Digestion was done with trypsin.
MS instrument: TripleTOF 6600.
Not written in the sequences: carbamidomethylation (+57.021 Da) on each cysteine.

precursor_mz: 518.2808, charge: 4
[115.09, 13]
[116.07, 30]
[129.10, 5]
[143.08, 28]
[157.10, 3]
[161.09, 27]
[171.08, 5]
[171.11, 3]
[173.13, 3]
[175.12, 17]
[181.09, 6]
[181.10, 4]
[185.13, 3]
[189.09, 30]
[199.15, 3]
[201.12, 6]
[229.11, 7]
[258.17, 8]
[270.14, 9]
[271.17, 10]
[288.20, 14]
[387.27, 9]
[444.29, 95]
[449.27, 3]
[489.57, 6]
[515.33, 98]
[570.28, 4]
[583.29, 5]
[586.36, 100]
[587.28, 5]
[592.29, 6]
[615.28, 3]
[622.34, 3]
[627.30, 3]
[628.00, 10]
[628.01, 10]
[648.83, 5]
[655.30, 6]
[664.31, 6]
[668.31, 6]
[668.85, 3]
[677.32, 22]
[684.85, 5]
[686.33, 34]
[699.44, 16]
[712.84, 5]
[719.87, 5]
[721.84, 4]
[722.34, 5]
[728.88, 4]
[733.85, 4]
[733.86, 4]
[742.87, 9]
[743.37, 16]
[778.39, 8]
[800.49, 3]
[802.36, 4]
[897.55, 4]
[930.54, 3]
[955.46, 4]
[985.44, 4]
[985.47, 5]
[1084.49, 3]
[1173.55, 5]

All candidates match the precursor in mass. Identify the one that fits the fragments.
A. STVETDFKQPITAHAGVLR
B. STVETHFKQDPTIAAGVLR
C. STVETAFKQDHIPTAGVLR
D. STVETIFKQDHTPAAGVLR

Choose B, STVETHFKQDPTIAAGVLR. Count of matched b and y ions: 9 for A, 20 for B, 9 for C and 11 for D.

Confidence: very strong, 99%
Assignments:
int. AA-CO 115.09
int. GV-CO 129.10
int. AA 143.08
int. GV 157.10
a(2)+ 161.09
b(2)-H2O+ 171.08
int. TV-CO 173.13
y(1)+ 175.12
int. IA 185.13
b(2)+ 189.09
int. TV 201.12
int. VE 229.11
y(5)++ 258.17
b(3)-H2O+ 270.14
y(2)-NH3+ 271.17
y(2)+ 288.20
y(3)+ 387.27
y(4)+ 444.29
y(9)++ 449.27
y(5)+ 515.33
y(6)+ 586.36
b(10)++ 587.28
b(11)-NH3++ 627.30
y(17)+++ 628.01
b(6)+ 655.30
b(12)-H2O++ 677.32
b(12)++ 686.33
y(7)+ 699.44
b(13)-H2O++ 733.86
b(13)++ 742.87
b(13)++ isotope 743.37
b(14)++ 778.39
y(8)+ 800.49
b(7)+ 802.36
y(9)+ 897.55
b(10)+ 1173.55